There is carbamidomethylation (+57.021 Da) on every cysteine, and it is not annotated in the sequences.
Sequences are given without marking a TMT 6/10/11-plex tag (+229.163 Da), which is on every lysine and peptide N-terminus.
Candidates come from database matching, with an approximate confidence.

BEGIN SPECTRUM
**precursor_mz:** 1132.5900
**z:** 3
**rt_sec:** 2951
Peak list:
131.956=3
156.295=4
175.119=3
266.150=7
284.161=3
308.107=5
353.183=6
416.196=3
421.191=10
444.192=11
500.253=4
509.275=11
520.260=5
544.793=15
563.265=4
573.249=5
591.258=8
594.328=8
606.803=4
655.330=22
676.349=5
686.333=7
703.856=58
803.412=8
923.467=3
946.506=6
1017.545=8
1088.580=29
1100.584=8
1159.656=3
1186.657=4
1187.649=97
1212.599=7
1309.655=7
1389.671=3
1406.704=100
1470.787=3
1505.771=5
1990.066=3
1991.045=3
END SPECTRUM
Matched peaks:
175.12: y1
1212.60: y11
606.80: y11^2
1309.66: y12
655.33: y12^2
1406.70: y13
703.86: y13^2
1505.77: y14
946.51: b8
1017.55: b9
1088.58: b10
1187.65: b11
1990.07: b18
1389.67: y13-NH3
1159.66: a11
266.15: internal-VPS-H2O
284.16: internal-VPS
308.11: internal-CF
421.19: internal-CFL
444.19: internal-PSVC
520.26: internal-VCFL
591.26: internal-PSVCF
First choice: VLGGSSSEAAVPSVCFLVPPPNQEAQEAVAR
Reliability: 90%
Modifications: only the fixed ones
Error: +2.6 ppm
Share of listed intensity explained: 80%
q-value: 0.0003
Neutral mass: 3394.748 Da

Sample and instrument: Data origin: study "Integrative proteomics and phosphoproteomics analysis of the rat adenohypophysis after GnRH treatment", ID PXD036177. Sample source (organism): Rattus norvegicus. The sample: material: adenohypophysis; multiplexed conditions: negative control and GnRH (gonadorelin) treated. The sample was digested using trypsin. The mass spectrometer used was Q Exactive HF, with HCD as the fragmentation method.